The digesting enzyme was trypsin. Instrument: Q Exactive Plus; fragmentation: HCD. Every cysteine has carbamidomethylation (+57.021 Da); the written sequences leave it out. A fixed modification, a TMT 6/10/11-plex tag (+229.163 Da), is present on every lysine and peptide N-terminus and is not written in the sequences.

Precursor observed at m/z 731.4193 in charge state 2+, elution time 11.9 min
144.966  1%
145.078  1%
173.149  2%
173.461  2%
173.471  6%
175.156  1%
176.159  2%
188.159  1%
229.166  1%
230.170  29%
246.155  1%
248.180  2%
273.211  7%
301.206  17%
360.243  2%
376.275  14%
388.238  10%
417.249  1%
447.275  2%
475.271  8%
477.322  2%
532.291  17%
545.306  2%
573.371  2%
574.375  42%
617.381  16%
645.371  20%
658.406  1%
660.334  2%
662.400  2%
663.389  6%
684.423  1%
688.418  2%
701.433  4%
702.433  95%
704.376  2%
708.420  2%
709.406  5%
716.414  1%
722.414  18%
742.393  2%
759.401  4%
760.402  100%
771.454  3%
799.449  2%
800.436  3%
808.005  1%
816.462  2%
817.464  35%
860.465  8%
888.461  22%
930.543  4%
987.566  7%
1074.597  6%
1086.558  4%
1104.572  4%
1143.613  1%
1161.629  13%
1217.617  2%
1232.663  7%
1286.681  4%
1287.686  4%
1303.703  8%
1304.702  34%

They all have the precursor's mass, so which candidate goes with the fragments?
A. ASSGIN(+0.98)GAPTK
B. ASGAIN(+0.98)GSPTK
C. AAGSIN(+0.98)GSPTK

A fits best.

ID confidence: 99%
Fragment annotation: {"230.17": "whole tag", "273.21": "a1+", "301.21": "b1+", "360.24": "a2+", "376.28": "y1+", "388.24": "b2+", "447.28": "a3+", "475.27": "b3+", "477.32": "y2+", "532.29": "b4+", "574.38": "y3+", "617.38": "a5+", "645.37": "b5+", "684.42": "y5-H2O+", "702.43": "y5+", "722.41": "precursor-H2O++", "742.39": "b6-H2O+", "760.40": "b6+", "799.45": "y6-H2O+", "800.44": "y6-NH3+", "817.46": "y6+", "860.47": "a8+", "888.46": "b8+", "930.54": "y7+", "987.57": "y8+", "1074.60": "y9+", "1086.56": "b10+", "1143.61": "y10-H2O+", "1161.63": "y10+"}